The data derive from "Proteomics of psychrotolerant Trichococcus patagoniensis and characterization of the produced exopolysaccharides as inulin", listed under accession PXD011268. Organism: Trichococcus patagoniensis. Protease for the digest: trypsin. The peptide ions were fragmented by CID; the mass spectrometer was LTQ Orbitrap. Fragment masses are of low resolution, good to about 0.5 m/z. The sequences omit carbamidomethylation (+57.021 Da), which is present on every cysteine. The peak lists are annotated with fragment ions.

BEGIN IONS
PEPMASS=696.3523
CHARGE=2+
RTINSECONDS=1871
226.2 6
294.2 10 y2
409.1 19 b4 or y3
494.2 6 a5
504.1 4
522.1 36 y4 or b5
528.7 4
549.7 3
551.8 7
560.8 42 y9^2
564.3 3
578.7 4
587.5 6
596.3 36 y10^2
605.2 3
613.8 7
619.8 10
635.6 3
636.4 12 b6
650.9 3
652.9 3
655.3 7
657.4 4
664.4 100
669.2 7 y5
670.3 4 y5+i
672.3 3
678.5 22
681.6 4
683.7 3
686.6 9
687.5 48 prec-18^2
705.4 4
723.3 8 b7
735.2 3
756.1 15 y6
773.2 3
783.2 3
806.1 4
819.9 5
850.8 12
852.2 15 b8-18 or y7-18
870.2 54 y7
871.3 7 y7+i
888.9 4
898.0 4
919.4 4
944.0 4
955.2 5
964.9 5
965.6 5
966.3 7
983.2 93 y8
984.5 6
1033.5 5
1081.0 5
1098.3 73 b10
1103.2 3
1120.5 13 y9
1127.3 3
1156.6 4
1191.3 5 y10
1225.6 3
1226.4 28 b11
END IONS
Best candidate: SLAHLNSFLDKM(+15.99) (confident)
PTMs: oxidation on M12 | Chemical formula: C61H98N16O19S | Calculated monoisotopic mass: 1390.6915 Da | Precursor error: -1.0 ppm | Intensity explained: 62% | Bonds covered: 8 of 11 | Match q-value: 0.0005 | Protein match: Glutamate--tRNA ligase (gltX, A0A2T5IJI4) | Residues: 478-489 | Taxon: Trichococcus patagoniensis | Observed mass: 1390.690 Da | Order not fixed by the main ion series: S1-L2, F8-D10